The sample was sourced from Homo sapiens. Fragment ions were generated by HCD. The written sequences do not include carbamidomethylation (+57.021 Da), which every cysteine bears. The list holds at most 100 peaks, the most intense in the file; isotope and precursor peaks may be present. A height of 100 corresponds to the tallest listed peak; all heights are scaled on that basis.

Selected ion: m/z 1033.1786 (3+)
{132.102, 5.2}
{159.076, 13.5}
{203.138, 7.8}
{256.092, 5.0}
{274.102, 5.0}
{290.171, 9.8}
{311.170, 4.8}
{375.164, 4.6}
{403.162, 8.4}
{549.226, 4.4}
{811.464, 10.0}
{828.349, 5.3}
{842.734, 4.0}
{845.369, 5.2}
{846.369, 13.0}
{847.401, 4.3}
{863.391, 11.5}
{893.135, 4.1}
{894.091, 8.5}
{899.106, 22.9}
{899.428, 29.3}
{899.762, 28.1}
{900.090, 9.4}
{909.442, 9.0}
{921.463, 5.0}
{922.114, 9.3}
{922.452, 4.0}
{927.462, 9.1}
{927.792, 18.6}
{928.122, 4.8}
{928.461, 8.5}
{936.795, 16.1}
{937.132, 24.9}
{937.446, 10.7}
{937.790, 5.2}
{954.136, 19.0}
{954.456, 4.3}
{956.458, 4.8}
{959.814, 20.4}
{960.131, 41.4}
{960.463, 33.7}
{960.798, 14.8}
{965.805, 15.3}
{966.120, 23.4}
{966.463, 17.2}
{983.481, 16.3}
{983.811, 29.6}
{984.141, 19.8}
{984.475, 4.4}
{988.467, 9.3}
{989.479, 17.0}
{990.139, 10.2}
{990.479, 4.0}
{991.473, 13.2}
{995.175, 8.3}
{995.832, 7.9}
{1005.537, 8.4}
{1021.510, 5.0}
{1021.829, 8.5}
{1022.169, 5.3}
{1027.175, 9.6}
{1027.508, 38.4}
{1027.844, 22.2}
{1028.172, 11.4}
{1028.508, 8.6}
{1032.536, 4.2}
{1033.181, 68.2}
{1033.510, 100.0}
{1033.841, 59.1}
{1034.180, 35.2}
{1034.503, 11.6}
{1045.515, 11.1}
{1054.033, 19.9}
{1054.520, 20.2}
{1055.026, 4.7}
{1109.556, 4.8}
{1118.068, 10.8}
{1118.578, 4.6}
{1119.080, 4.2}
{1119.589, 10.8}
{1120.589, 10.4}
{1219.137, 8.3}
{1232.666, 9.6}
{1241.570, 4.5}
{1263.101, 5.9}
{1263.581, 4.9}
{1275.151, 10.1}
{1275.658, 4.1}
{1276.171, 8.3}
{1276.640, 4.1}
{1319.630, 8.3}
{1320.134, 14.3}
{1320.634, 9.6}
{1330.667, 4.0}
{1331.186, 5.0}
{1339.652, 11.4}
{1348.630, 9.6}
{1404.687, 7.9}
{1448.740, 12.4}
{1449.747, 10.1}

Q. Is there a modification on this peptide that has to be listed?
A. Yes. Mods: deamidation on N1.

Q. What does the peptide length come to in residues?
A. Residues: 30.

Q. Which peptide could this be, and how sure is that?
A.
* N[Deamidated]GTFQNSLKPSTQSSASELNGHHTLGLSAL (99%)

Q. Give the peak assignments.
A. 132.102 [y1], 203.138 [y2], 290.171 [y3], 811.464 [y8], 1005.537 [y10], 1119.589 [y11], 1232.666 [y12], 1448.740 [y14], 1054.033 [y21++], 1118.068 [y22++], 1275.151 [y25++], 274.102 [b3], 549.226 [b5], 863.391 [b8], 991.473 [b9], 1276.640 [b12], 1404.687 [b13], 1263.101 [b24++], 1319.630 [b25++], 1045.515 [y21-NH3++], 1109.556 [y22-NH3++], 1330.667 [y26-NH3++], 256.092 [b3-H2O], 403.162 [b4-H2O], 845.369 [b8-H2O], 846.369 [b8-NH3], 1339.652 [b26-NH3++], 1027.175 [precursor-H2O+++], 1027.508 [precursor-NH3+++], 1033.181 [precursor+++], 1027.844 [precursor-NH3+++ isotope], 1028.172 [precursor-NH3+++ 2nd isotope], 1028.508 [precursor-NH3+++ 3rd isotope], 1033.510 [precursor+++ isotope], 1033.841 [precursor+++ 2nd isotope], 1034.180 [precursor+++ 3rd isotope], 1118.578 [y22++ isotope], 1119.080 [y22++ 2nd isotope], 1120.589 [y11 isotope], 1275.658 [y25++ isotope], 1276.171 [y25++ 2nd isotope], 1320.134 [b25++ isotope], 1320.634 [b25++ 2nd isotope], 1449.747 [y14 isotope]

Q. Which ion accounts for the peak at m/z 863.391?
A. mz=863.391; ion=b8; description=the first 8 residues (NGTFQNSL), charge 1+

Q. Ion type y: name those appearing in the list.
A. y1, y2, y3, y8, y10, y11, y12, y14, y21, y22 and y25.

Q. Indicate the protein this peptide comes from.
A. Ubiquitin-associated protein 1 (UBAP1, Q9NZ09), residues 295 to 324.